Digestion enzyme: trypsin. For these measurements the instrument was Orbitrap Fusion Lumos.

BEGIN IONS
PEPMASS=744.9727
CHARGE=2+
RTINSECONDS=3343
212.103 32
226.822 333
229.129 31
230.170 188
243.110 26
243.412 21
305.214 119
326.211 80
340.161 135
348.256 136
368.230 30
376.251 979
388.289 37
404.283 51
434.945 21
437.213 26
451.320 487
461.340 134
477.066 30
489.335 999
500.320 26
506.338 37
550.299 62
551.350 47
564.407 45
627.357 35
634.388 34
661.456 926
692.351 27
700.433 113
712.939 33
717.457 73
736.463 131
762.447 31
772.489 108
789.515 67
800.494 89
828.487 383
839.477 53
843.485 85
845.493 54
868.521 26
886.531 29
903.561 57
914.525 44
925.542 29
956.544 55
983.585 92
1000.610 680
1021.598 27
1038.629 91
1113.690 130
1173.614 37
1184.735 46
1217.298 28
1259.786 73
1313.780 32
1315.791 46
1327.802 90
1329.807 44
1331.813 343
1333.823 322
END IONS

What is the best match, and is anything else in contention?
(tmtpro)-ALPNQPIK(tmtpro)
Assignment confidence: high

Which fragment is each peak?
451.320,y1+
564.407,y2+
661.456,y3+
789.515,y4+
903.561,y5+
1000.610,y6+
1113.690,y7+
376.251,b1+
489.335,b2+
700.433,b4+
828.487,b5+
925.542,b6+
1038.629,b7+
772.489,y4-NH3+
886.531,y5-NH3+
983.585,y6-NH3+
1021.598,b7-NH3+
348.256,a1+
461.340,a2+
800.494,a5+
736.463,parent-NH3++
212.103,PN internal
243.110,NQ internal
340.161,PNQ internal
437.213,PNQP internal
550.299,PNQPI internal
305.214,cleaved tag

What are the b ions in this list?
b1, b2, b4, b5, b6 and b7.

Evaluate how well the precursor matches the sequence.
A theoretical m/z of 744.9733 puts the error at -0.8 ppm.

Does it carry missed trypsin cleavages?
No missed cleavages.